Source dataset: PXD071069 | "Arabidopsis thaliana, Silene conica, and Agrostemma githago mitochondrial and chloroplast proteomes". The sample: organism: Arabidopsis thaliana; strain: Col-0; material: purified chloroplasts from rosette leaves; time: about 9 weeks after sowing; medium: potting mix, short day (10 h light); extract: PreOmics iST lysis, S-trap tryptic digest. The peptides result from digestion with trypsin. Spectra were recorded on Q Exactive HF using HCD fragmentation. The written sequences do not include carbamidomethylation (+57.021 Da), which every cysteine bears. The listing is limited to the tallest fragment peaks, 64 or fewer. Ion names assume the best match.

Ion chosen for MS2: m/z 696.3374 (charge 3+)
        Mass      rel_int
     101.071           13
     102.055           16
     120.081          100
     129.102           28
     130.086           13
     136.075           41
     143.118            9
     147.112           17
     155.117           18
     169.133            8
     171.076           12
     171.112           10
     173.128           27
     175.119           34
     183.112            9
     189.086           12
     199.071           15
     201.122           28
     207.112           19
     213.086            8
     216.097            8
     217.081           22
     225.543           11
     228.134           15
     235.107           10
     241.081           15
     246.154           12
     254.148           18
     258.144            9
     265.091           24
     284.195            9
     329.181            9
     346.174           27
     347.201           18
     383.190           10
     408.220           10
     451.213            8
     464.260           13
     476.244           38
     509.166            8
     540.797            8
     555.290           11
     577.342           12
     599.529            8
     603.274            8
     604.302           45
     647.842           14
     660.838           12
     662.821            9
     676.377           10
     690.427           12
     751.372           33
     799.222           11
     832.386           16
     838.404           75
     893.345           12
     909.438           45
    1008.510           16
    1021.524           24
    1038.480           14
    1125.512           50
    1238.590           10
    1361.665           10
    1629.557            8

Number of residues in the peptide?
19 residues in total.

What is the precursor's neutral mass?
The calculation (m/z − 1.00728) × 3 returns 2085.990 Da.

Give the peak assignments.
175.119	y1+ +R
246.154	y2+ +A
347.201	y3+ +T
476.244	y4+ +E
604.302	y5+ +Q
751.372	y6+ +F
838.404	y7+ +S
909.438	y8+ +A
1038.480	y9+ +E
1125.512	y10+ +S
1238.590	y11+ +I
254.148	b3-H2O+
832.386	b8-NH3+
173.128	int(SL-CO)
183.112	int(SL-H2O)
189.086	int(SE-CO)
199.071	int(SE-H2O)
201.122	int(SL)
207.112	int(SF-CO)
216.097	int(NT)
217.081	int(SE)
228.134	int(LN)
235.107	int(SF)
329.181	int(LNT)
101.071	immonium Q
102.055	immonium E
120.081	immonium F

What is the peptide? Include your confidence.
ASLNTQSFISEASFQETAR, very strong, 99%

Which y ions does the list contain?
y1, y2, y3, y4, y5, y6, y7, y8, y9, y10 and y11.

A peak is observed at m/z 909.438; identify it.
Ion: y8+. m/z: 909.438. Corresponds to the last 8 residues (ASFQETAR), charge 1+.

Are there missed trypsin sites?
No, none.